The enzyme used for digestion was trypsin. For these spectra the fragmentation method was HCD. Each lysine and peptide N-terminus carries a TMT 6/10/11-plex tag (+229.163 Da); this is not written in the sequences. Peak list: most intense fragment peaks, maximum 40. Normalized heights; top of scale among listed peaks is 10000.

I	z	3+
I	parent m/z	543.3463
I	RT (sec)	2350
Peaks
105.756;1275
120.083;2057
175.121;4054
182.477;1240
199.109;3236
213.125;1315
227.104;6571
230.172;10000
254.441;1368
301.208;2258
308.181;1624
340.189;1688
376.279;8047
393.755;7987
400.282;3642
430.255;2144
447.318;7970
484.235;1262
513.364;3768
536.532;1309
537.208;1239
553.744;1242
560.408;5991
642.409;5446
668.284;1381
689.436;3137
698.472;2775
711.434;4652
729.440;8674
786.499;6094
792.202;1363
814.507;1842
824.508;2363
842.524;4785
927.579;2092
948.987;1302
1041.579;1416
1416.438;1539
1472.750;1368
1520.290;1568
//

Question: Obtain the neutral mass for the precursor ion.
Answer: Mass (neutral) 1627.017 Da, computed as (m/z − 1.00728) × 3.

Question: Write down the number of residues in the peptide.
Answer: 11 residues long.

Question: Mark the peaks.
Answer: 376.279 (y1 +K), 447.318 (y2 +A), 560.408 (y3 +L), 689.436 (y4 +E), 786.499 (y5 +P), 393.755 (y5++), 301.208 (b1 +A), 400.282 (b2 +V), 513.364 (b3 +L), 642.409 (b4 +E), 729.440 (b5 +S), 842.524 (b6 +L), 711.434 (b5-H2O), 824.508 (b6-H2O), 814.507 (precursor++), 199.109 (int PE-CO), 227.104 (int PE), 340.189 (int LPE), 230.172 (whole tag)

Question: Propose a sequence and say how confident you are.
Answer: AVLESLPELAK
Posterior probability: 0.99

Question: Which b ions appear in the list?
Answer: b1, b2, b3, b4, b5 and b6.

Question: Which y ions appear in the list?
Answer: y1, y2, y3, y4 and y5.

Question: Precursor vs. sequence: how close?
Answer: Against the calculated m/z of 543.3393, the error is +12.8 ppm.

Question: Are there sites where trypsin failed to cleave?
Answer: None were missed.